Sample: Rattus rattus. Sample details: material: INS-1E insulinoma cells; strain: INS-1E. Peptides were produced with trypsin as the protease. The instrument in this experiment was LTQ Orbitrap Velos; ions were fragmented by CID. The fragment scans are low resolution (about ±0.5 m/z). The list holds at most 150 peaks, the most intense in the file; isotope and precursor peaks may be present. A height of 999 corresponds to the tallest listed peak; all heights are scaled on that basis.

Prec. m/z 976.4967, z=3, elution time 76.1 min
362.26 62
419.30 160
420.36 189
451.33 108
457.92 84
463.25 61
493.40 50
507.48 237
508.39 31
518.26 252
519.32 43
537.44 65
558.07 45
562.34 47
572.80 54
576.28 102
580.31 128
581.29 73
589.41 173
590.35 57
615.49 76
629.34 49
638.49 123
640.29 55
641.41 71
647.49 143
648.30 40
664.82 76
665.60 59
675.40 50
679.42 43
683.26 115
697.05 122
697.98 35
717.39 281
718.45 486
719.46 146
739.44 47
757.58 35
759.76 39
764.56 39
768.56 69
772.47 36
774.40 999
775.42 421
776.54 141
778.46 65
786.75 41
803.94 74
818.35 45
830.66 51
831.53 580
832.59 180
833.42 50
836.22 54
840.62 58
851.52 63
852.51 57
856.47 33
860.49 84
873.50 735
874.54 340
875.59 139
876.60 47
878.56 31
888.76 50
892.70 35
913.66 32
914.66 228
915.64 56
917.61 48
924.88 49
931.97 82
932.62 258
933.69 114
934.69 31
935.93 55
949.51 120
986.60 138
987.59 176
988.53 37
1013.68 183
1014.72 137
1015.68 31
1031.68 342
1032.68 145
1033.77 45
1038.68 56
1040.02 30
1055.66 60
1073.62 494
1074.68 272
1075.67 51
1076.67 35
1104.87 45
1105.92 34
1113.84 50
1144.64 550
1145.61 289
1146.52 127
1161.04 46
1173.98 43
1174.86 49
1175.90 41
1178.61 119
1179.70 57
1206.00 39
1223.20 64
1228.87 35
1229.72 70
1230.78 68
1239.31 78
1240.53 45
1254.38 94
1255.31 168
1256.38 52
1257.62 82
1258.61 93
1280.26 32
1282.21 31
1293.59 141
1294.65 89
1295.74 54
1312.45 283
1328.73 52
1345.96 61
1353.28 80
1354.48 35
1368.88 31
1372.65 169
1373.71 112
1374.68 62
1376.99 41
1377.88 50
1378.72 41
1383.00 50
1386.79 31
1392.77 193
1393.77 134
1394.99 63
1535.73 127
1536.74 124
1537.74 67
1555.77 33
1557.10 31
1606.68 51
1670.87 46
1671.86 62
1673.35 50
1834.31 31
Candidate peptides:
#1 [iTRAQ8plex]-NVAELTVM[Oxidation]DVYDIASLVGHEFER: very strong
Calculated mass: 2926.4689 Da; Error: -0.2 ppm; Backbone bonds with an ion: 20 of 22; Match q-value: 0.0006; Neutral mass: 2926.468 Da
Fragment annotation: 451.33 -> y3 +FER, 580.31 -> y4 +E, 717.39 -> y5 +H, 774.40 -> y6 +G, 873.50 -> y7 +V, 986.60 -> y8 +L, 1073.62 -> y9 +S, 1144.64 -> y10 +A, 1257.62 -> y11 +I, 629.34 -> y11^2, 1372.65 -> y12 +D, 1535.73 -> y13 +Y, 768.56 -> y13^2, 1255.31 -> y22^2, 419.30 -> b1 +[iTRAQ8plex]-N, 518.26 -> b2 +V, 589.41 -> b3 +A, 718.45 -> b4 +E, 831.53 -> b5 +L, 932.62 -> b6 +T, 1031.68 -> b7 +V, 1178.61 -> b8 +M[Oxidation], 1293.59 -> b9 +D, 647.49 -> b9^2, 1392.77 -> b10 +V, 697.05 -> b10^2, 1555.77 -> b11 +Y, 778.46 -> b11^2, 1670.87 -> b12 +D, 1239.31 -> b20^2, 562.34 -> y4-H2O, 856.47 -> y7-NH3, 914.66 -> b6-H2O, 1013.68 -> b7-H2O, 519.32 -> b2 isotope, 590.35 -> b3 isotope, 719.46 -> b4 isotope, 775.42 -> y6 isotope, 832.59 -> b5 isotope, 874.54 -> y7 isotope, 933.69 -> b6 isotope, 1014.72 -> b7-H2O isotope, 1032.68 -> b7 isotope, 1074.68 -> y9 isotope, 1145.61 -> y10 isotope, 1179.70 -> b8 isotope, 1294.65 -> b9 isotope, 1373.71 -> y12 isotope, 1393.77 -> b10 isotope, 1536.74 -> y13 isotope